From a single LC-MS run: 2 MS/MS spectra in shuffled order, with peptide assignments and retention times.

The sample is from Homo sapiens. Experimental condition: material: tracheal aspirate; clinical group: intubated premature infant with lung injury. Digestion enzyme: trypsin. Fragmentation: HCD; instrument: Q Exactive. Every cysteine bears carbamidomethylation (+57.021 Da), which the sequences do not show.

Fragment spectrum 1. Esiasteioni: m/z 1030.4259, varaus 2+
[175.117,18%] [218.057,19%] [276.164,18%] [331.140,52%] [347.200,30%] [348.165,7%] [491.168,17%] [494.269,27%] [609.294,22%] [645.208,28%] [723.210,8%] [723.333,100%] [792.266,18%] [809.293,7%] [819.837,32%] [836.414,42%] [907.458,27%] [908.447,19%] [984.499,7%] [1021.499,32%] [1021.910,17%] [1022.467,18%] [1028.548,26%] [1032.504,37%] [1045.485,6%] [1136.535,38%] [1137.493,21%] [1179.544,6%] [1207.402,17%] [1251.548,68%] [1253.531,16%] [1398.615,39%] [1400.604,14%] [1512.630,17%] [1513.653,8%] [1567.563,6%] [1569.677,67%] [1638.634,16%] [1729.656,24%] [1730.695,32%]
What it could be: {"CGLCGNFDDNAINDFATR": "very strong, 99%"}
Peak identities:
ion	m/z
y1	175.12
y2	276.16
y3	347.20
y4	494.27
y5	609.29
y6	723.33
y7	836.41
y8	907.46
y9	1021.50
y10	1136.54
y11	1251.55
y12	1398.62
y14	1569.68
b2	218.06
b3	331.14
b4	491.17
b7	809.29
b6-NH3	645.21
b7-NH3	792.27
b11-NH3	1207.40
precursor-NH3^2	1021.91
Eluted at 71.1 min

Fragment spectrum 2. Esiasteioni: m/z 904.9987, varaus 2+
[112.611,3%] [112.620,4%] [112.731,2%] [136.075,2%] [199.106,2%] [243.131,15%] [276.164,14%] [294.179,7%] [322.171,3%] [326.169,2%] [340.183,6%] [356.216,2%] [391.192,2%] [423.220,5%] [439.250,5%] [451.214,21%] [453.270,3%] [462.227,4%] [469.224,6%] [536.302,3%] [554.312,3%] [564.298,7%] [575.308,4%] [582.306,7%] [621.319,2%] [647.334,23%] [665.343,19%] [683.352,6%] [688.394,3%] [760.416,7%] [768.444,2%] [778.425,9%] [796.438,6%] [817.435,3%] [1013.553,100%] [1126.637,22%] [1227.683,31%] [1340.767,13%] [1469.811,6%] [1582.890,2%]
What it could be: {"EPLELTLPVELLADTR": "very strong, 99%"}
Peak identities:
ion	m/z
y2	276.16
y3	391.19
y4	462.23
y5	575.31
y6	688.39
y7	817.44
y9	1013.55
y10	1126.64
y11	1227.68
y12	1340.77
y13	1469.81
y14	1582.89
b3	340.18
b4	469.22
b5	582.31
b6	683.35
b7	796.44
b3-H2O	322.17
b4-H2O	451.21
b5-H2O	564.30
b6-H2O	665.34
b7-H2O	778.43
a2	199.11
a5	554.31
a7	768.44
int. LE	243.13
int. PVE	326.17
int. LEL	356.22
int. LPVE	439.25
int. PLEL	453.27
Eluted at 97.5 min